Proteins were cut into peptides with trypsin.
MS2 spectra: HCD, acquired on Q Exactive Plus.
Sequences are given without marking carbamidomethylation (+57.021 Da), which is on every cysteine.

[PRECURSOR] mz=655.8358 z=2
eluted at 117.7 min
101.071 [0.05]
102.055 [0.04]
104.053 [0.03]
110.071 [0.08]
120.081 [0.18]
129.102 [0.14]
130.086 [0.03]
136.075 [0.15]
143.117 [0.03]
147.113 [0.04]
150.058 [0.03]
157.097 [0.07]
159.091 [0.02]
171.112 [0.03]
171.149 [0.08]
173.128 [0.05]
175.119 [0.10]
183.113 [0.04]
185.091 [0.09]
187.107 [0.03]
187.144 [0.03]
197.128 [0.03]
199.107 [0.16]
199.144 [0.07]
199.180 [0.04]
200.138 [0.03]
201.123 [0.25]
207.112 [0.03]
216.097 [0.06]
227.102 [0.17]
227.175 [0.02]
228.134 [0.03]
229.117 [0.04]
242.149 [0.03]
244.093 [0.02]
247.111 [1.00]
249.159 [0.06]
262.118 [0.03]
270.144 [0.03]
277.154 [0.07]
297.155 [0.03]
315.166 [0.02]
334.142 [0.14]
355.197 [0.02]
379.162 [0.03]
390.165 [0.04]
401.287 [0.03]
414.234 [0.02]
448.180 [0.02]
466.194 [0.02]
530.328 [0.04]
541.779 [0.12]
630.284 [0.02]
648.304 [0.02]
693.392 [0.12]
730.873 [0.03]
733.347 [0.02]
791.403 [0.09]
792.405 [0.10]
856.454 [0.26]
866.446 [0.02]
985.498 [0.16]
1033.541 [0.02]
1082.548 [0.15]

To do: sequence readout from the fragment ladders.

The precursor ion at m/z 655.8358 carries charge 2+, so its neutral mass is 1309.657 Da.

y ions: C-terminus first, starting mass water plus a proton (19.018):
y1 175.119: +156.101 = R
y3 401.287: +226.168 = maybe L/I + L/I
y4 530.328: +129.041 = E
y5 693.392: +163.064 = Y
y6 856.454: +163.062 = Y
y7 985.498: +129.044 = E
y8 1082.548: +97.050 = P
MH+ minus the last y ion: 228.12 = possibly D + L/I, or E + V (order not shown)

From these steps alone: [gap 228.12]PEYYE[gap 226.168]R.

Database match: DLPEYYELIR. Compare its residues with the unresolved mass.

228.12 = DL (calculated 228.111)
226.168 = LI (calculated 226.168)
Total: 1309.655 Da calculated, 1309.657 Da from the precursor.

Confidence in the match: 0.99
Assigned peaks: 856.454 (y6) | 201.123 (a2) | 985.498 (y7) | 136.075 (immonium Y) | 1082.548 (y8) | 541.779 (y8++) | 693.392 (y5) | 175.119 (y1) | 390.165 (int. PEY) | 530.328 (y4) | 229.117 (b2) | 102.055 (immonium E) | 401.287 (y3)